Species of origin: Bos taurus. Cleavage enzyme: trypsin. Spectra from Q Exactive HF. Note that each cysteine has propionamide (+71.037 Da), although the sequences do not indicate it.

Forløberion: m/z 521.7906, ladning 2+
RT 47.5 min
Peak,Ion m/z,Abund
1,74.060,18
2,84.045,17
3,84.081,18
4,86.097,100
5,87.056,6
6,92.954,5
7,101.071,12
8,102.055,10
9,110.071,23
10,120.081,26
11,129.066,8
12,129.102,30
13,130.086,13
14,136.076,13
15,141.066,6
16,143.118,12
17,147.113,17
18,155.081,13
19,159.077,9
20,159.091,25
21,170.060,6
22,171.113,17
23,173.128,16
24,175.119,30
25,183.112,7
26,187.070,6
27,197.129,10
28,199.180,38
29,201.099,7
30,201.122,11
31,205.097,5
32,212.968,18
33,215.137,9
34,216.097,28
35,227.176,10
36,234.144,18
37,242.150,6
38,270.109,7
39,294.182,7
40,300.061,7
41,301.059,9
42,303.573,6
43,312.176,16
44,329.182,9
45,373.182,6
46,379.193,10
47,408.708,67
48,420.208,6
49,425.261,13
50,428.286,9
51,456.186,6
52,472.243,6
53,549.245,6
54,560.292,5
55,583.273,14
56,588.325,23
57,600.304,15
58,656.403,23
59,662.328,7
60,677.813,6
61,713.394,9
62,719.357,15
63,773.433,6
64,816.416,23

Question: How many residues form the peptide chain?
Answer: Residues: 10.

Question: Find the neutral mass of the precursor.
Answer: Computed: 1041.567 Da. Method: (m/z − 1.00728) × 2.

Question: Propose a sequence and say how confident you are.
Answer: LLPGLEADSK, probability 99%

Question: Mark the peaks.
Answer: y1 at 147.113 | y2 at 234.144 | y4 at 420.208 | y5 at 549.245 | y6 at 662.328 | y7 at 719.357 | y8 at 816.416 | y8²⁺ at 408.708 | b2 at 227.176 | y1-H2O at 129.102 | y1-NH3 at 130.086 | a2 at 199.180 | int. PGLEAD at 583.273 | imm E-H2O at 84.045 | imm K-NH3 at 84.081 | imm L/I at 86.097 | imm E at 102.055

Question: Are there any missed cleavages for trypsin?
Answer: No missed cleavages.

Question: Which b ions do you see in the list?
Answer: b2.

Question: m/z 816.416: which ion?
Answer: The peak at m/z 816.416 is y8: the last 8 residues (PGLEADSK), charge 1+.